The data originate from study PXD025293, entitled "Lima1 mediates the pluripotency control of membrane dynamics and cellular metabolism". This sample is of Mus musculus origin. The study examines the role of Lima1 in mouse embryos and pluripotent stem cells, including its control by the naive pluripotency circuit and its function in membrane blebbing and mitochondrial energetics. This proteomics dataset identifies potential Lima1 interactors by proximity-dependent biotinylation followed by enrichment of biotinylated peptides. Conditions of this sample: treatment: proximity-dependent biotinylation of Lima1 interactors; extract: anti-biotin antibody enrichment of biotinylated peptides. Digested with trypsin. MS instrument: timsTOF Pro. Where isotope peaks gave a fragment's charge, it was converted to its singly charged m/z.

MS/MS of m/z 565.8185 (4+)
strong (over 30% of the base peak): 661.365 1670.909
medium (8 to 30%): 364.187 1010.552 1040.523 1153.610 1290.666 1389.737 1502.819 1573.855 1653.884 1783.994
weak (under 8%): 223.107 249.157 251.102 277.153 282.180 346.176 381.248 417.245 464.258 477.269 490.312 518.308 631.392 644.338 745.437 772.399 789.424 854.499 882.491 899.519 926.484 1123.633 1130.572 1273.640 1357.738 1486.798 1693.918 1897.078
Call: LSYLLPAIVHINHQPFLER
Confidence in the match: 99%
Modifications: none; Precursor error: -3.5 ppm; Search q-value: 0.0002; Precursor neutral mass: 2259.245 Da; Cleavage: one end was not made by the enzyme; Stretches of unproven order: L1-Y3, P15-F16, L17-R19
Fragment annotation: 223.107 [internal SY-CO]; 249.157 [internal YL-CO]; 251.102 [internal SY]; 277.153 [internal YL]; 282.180 [internal LPA]; 346.176 [b3-H2O]; 364.187 [b3]; 381.248 [internal PAIV]; 417.245 [y3]; 464.258 [internal VHIN]; 477.269 [b4]; 518.308 [internal PAIVH]; 631.392 [internal PAIVHI]; 644.338 [y5-NH3]; 661.365 [y5]; 772.399 [y6-NH3]; 789.424 [y6]; 926.484 [y7]; 1040.523 [y8]; 1153.610 [y9]; 1273.640 [y10-NH3]; 1290.666 [y10]; 1389.737 [y11]; 1502.819 [y12]; 1573.855 [y13]; 1653.884 [y14-NH3]; 1670.909 [y14]; 1783.994 [y15]; 1897.078 [y16]